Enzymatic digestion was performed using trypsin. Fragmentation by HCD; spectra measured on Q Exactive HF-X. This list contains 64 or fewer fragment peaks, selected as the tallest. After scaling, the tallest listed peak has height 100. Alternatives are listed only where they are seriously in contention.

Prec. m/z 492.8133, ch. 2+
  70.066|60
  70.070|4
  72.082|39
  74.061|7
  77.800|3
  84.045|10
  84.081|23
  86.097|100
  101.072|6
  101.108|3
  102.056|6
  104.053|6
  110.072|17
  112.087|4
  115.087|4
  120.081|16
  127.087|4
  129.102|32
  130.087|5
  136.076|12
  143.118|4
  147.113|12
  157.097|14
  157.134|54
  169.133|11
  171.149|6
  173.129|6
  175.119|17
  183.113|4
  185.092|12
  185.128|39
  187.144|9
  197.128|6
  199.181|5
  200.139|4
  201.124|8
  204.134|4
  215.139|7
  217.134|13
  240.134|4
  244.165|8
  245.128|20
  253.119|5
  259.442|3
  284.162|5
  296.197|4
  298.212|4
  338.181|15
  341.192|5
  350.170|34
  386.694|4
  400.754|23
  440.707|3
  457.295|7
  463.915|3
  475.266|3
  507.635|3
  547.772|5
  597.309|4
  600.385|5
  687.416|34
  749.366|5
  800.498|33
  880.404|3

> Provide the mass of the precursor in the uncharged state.
It comes to 983.612 Da, via (m/z − 1.00728) × 2.

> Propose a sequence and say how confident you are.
{"ALLSLRSPK": "high"}

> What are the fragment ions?
ion	m/z
imm P	70.066
imm K-NH3	84.081
imm L/I	86.097
imm K	101.108
imm R-NH3	112.087
y1-H2O	129.102
y1-NH3	130.087
y1	147.113
a2	157.134
internal LS-CO	173.129
internal LS-H2O	183.113
b2	185.128
internal LS	201.124
y2	244.165
b3	298.212
y7^2	400.754
y8^2	457.295
y5	600.385
y6	687.416
y7	800.498
Likely interfering peptide: SPVVTIMGHVDHGK (3+), giving b2 185.092, y2 204.134, b3 284.162, y3 341.192, y7 749.366, y8 880.404